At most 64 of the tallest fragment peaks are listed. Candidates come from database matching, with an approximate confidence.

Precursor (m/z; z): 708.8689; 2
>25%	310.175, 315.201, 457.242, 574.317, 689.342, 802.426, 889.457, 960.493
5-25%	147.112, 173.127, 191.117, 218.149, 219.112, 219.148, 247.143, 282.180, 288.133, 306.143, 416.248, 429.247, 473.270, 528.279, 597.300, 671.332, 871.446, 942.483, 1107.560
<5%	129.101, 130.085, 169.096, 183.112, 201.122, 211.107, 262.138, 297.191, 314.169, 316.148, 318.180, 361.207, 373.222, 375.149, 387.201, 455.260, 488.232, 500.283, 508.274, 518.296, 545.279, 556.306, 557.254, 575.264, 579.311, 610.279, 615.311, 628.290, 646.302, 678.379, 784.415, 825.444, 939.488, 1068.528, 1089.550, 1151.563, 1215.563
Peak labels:
mz,ion
147.112,y1 +K
218.149,y2 +A
315.201,y3 +P
416.248,y4 +T
473.270,y5 +G
574.317,y6 +T
689.342,y7 +D
802.426,y8 +I
889.457,y9 +S
960.493,y10 +A
1107.560,y11 +F
211.107,b2 +[Glu->pyro-Glu]-EV
310.175,b3 +V
457.242,b4 +F
528.279,b5 +A
615.311,b6 +S
129.101,y1-H2O
130.085,y1-NH3
201.122,y2-NH3
297.191,y3-H2O
455.260,y5-H2O
556.306,y6-H2O
671.332,y7-H2O
784.415,y8-H2O
871.446,y9-H2O
942.483,y10-H2O
1089.550,y11-H2O
545.279,y11-H2O^2
597.300,b6-H2O
183.112,a2
282.180,a3
429.247,a4
500.283,a5
169.096,int. PA
191.117,int. FA-CO
219.112,int. FA
219.148,int. VF-CO
247.143,int. VF
288.133,int. FAS-H2O
306.143,int. FAS
316.148,int. SID
318.180,int. VFA
375.149,int. DTGT
Best candidate: [Glu->pyro-Glu]-EVVFASIDTGTPAK [0.75]
Precursor neutral mass: 1415.723 Da

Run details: Proteins were proteolysed with trypsin. Setup: Orbitrap Fusion Lumos, HCD.